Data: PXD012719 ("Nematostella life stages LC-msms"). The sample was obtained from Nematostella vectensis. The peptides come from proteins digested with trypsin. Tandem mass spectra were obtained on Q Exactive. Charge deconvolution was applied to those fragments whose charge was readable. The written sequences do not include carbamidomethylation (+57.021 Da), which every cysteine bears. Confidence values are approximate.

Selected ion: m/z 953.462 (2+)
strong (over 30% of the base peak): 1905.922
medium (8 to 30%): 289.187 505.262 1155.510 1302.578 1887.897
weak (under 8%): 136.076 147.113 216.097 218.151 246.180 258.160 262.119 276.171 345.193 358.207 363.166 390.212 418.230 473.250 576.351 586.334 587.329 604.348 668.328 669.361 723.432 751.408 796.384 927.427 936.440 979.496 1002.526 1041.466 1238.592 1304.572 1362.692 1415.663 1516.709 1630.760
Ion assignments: {"136.076": "Imm-Y", "147.113": "y(1)+", "216.097": "internal NT", "218.151": "y(2)+", "258.160": "b(2)-H2O+", "262.119": "internal FN", "276.171": "b(2)+", "289.187": "y(3)+", "363.166": "internal FNT", "390.212": "b(3)+", "418.230": "y(4)+", "473.250": "b(4)-H2O+", "505.262": "y(5)+", "576.351": "a(5)+", "586.334": "b(5)-H2O+", "604.348": "b(5)+", "668.328": "y(6)+", "751.408": "b(6)+", "796.384": "y(7)+", "927.427": "y(8)+", "979.496": "b(8)+", "1041.466": "y(9)+", "1155.510": "y(10)+", "1238.592": "b(10)+", "1302.578": "y(11)+", "1415.663": "y(12)+", "1516.709": "y(13)+", "1630.760": "y(14)+", "1905.922": "precursor+"}
Proposed peptides:
  KFNTLFNNMQYSEAAK [almost certain]
Modifications: none
Monoisotopic mass: 1904.9091 Da
Backbone bonds with an ion: 14 of 15
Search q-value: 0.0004
From protein: Clathrin heavy chain (NEMVEDRAFT_v1g163153, A7RVC0)
Order taken from the database: K1-F2